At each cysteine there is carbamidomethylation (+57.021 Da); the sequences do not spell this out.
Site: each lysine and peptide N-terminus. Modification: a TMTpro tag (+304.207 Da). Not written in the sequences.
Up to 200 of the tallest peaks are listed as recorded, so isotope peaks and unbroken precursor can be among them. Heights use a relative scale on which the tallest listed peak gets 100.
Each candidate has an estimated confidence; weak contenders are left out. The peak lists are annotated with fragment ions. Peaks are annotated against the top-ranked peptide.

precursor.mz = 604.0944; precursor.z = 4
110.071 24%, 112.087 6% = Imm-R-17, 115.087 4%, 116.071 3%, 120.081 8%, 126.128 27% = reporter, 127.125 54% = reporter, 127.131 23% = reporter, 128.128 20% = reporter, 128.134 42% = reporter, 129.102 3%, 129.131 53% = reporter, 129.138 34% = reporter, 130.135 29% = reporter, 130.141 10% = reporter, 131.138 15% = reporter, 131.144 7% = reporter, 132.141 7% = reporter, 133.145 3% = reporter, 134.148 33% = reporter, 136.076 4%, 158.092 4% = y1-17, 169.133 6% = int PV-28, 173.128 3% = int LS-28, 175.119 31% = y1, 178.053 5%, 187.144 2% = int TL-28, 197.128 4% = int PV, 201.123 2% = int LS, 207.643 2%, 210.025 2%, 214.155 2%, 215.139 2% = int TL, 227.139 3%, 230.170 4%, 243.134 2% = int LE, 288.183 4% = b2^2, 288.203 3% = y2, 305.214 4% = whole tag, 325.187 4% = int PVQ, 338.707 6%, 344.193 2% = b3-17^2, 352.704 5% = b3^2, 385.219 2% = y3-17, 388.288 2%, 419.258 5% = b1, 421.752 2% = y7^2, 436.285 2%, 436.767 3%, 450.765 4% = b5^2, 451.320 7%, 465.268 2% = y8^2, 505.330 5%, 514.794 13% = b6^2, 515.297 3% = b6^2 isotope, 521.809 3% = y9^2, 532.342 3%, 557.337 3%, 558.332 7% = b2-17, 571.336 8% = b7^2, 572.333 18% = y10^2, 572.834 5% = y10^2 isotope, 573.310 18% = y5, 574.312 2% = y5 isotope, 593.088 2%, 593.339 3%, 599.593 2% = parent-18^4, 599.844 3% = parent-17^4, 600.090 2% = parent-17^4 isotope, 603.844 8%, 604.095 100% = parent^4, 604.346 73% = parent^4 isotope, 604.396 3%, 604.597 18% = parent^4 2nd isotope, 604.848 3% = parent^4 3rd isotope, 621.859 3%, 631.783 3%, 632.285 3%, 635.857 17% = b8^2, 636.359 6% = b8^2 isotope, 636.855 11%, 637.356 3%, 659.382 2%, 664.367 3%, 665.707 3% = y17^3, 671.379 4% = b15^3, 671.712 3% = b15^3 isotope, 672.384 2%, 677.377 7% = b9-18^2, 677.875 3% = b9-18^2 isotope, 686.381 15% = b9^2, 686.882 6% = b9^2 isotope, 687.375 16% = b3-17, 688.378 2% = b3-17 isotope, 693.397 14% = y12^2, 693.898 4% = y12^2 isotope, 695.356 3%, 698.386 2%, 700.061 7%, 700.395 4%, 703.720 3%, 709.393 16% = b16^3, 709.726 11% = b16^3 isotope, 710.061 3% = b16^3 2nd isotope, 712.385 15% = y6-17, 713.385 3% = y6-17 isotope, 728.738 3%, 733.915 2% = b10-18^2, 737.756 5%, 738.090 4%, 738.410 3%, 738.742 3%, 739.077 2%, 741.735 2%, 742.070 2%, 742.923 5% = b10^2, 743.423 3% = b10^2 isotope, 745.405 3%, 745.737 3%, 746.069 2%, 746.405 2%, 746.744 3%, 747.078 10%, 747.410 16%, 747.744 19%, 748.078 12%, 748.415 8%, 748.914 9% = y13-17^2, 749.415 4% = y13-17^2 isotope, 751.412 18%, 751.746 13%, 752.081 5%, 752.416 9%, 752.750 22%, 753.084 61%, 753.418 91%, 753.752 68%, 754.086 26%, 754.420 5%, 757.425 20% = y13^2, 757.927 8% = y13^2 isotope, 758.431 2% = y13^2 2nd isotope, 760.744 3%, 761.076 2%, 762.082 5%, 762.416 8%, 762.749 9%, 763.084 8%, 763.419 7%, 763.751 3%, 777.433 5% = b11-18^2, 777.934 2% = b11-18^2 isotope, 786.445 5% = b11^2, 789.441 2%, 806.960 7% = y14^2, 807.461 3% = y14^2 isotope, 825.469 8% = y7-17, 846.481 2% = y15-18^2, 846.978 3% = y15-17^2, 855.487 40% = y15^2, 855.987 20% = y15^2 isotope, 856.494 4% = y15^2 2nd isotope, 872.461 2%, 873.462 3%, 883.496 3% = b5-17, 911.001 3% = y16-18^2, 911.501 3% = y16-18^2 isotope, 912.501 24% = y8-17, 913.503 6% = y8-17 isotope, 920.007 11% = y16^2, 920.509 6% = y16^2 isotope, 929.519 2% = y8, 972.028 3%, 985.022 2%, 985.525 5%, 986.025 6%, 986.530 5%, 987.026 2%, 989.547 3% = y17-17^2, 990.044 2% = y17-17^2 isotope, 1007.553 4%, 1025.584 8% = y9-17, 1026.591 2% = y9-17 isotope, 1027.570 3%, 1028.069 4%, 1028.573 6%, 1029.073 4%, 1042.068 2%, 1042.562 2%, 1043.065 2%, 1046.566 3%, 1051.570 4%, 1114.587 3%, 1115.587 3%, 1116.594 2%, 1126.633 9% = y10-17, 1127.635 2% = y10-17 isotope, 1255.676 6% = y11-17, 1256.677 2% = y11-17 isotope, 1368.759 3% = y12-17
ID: NREPVQLETLSIRGNNIR [very high]
PTMs: only the fixed ones
Chemical formula: C96[13C]7H178N32[15N]2O32
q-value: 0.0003
Organism: Mus musculus
Neutral mass: 2412.348 Da
Residues whose order the peaks leave open: I12-R13, G14-N15

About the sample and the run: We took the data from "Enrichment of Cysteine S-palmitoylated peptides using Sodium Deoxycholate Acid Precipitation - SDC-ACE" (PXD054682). Species in the dataset: Acyrthosiphon pisum and Mus musculus. Recorded for this sample: material: tissue membrane protein fraction (pooled TMT mix of six tissues); tmt channels: kidney, heart, brain, liver, brown adipose tissue, white adipose tissue (2 replicates each), tissue mixture; extract: SDC-ACE enriched de-palmitoylated peptides; method: TMTpro labelling, high pH RP fractionation, Orbitrap Exploris 480, HCD; fraction: high pH fraction 05. Digestion protease: trypsin. Fragmentation mode: HCD.